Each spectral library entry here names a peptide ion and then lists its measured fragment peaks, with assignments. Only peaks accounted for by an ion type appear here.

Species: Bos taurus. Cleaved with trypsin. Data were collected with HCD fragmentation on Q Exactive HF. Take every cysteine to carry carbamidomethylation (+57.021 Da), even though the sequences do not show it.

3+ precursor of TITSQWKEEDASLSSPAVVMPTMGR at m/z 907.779
141.102/9 [int PA-CO]
159.092/4 [imm. W]
169.097/25 [int PA]
171.112/3 [int AV]
173.129/9 [int SL-CO]
175.119/8 [y1]
187.144/38 [a2]
201.124/9 [int SL]
215.139/20 [b2]
232.140/4 [y2]
256.129/5 [int SPA]
268.165/18 [int PAV]
316.187/8 [b3]
317.146/4 [int TSQ]
343.160/4 [int SSPA]
367.236/10 [int PAVV]
498.277/4 [int PAVVM]
529.778/12 [y10++]
561.281/57 [y5]
645.308/4 [b11++]
679.811/5 [b12-H2O++]
688.820/4 [b12++]
692.320/45 [y6]
717.352/6 [b6]
791.390/58 [y7]
890.454/24 [y8]
961.492/9 [y9]
1058.547/100 [y10]
1103.535/7 [b9]
1145.584/22 [y11]
1218.556/5 [b10]
1232.616/28 [y12]
1289.600/5 [b11]
1358.613/6 [b12-H2O]
1376.615/9 [b12]
1645.750/5 [b15-H2O]
Match confidence: firm